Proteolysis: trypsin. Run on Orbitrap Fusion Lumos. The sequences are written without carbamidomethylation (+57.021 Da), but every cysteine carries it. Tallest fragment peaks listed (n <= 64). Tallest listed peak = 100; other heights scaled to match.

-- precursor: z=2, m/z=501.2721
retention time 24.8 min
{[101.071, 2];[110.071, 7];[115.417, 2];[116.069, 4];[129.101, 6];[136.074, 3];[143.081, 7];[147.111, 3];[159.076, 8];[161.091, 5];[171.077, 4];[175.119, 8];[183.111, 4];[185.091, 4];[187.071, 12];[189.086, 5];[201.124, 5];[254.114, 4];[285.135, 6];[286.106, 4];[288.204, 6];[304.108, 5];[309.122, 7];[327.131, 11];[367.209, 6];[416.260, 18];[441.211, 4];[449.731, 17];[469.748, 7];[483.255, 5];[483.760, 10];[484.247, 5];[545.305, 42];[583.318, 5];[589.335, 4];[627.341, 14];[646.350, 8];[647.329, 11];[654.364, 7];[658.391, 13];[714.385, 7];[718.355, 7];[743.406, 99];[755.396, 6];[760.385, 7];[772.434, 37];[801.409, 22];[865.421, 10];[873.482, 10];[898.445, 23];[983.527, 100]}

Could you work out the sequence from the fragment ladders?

The precursor at m/z 501.2721 with charge 2+ has a neutral mass of 1000.530 Da.

Take water plus a proton (19.018) as the start and read the y series from the C-terminus:
y1 175.119: +156.101 = R
y2 288.204: +113.085 = L/I
y3 416.260: +128.056 = Q
y4 545.305: +129.045 = E
y5 658.391: +113.086 = L/I
y6 772.434: +114.043 = N
y7 873.482: +101.048 = T
Subtracting the last y ion from MH+: 128.05 = Q

For the matched peptide, QTNLEQLR, the calculated mass is 1000.530 Da. The steps do not tell L from I, so the letters chosen there are not shown by the ladders.

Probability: 99%
Ion assignments: 101.071 a1 | 175.119 y1 | 288.204 y2 | 327.131 b3-NH3 | 416.260 y3 | 545.305 y4 | 658.391 y5 | 772.434 y6 | 873.482 y7